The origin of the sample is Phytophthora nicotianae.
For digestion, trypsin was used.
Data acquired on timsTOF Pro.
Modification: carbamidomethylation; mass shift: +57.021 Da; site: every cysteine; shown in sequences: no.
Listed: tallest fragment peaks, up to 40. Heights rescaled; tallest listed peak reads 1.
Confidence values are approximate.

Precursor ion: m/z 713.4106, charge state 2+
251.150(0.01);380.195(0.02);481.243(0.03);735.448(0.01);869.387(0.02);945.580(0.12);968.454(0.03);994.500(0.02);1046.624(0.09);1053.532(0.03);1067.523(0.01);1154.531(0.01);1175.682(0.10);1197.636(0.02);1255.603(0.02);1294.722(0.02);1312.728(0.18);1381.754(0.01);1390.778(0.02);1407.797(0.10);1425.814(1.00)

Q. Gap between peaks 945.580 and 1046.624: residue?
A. Observed difference: 101.044. Matching residue: threonine (T). Residue mass: 101.048.

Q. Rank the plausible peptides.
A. IHETPIFNTLLK, 0.99

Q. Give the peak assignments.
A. 251.150: b2, 380.195: b3, 481.243: b4, 735.448: y6, 945.580: y8, 1046.624: y9, 1053.532: b9, 1175.682: y10, 1294.722: y11-H2O, 1312.728: y11, 1425.814: prec

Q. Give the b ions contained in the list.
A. b2, b3, b4 and b9.

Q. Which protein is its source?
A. ATP synthase F0 subunit 8 (atp8, A0A222AK33), residues 97 to 108.

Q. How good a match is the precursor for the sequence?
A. m/z calculated: 713.4087. Resulting error: +2.7 ppm.

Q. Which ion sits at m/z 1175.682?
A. m/z 1175.682 is y10: the last 10 residues (ETPIFNTLLK), charge 1+.